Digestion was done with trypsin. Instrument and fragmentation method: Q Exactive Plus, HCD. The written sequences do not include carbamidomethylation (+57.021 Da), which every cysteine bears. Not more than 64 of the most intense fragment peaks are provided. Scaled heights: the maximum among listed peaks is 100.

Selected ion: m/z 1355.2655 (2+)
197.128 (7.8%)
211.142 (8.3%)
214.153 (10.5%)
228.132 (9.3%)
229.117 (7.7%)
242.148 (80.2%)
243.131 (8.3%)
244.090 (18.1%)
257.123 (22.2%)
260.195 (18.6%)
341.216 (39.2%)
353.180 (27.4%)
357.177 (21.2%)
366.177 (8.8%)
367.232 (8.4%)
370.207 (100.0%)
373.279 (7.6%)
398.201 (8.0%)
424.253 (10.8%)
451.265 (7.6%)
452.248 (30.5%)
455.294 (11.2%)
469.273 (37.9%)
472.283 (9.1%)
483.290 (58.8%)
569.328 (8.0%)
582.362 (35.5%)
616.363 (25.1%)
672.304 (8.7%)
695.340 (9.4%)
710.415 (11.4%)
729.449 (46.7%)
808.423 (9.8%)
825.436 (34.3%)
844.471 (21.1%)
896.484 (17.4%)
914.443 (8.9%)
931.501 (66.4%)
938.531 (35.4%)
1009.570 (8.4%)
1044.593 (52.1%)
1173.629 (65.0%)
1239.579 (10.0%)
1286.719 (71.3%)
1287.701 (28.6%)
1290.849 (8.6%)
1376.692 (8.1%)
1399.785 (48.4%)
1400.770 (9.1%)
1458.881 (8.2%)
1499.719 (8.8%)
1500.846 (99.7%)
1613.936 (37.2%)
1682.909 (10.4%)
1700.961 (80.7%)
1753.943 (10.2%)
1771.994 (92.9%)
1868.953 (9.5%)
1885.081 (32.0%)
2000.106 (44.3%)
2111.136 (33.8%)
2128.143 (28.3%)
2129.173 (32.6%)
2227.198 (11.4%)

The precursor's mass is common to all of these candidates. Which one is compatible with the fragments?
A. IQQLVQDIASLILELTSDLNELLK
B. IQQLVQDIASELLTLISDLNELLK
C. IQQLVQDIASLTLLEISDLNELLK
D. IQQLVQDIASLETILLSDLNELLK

Option C. Matching the b and y ions to the spectrum gives 21 for A, 21 for B, 25 for C and 22 for D.

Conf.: high
Annotated peaks: a2 214.153 | VQ internal 228.132 | DI internal 229.117 | b2 242.148 | LE internal 243.131 | QD internal 244.090 | QQ internal 257.123 | y2 260.195 | QLV internal 341.216 | b3-NH3 353.180 | QDI internal 357.177 | b3 370.207 | y3 373.279 | a4 455.294 | QQLV internal 469.273 | b4 483.290 | b5 582.362 | y5 616.363 | b6 710.415 | y6 729.449 | b7-NH3 808.423 | b7 825.436 | y7 844.471 | y8 931.501 | b8 938.531 | b9 1009.570 | y9 1044.593 | y10 1173.629 | y11 1286.719 | y12 1399.785 | y13 1500.846 | y14 1613.936 | y15 1700.961 | y16 1771.994 | y17 1885.081 | y18 2000.106 | y19-NH3 2111.136 | y19 2128.143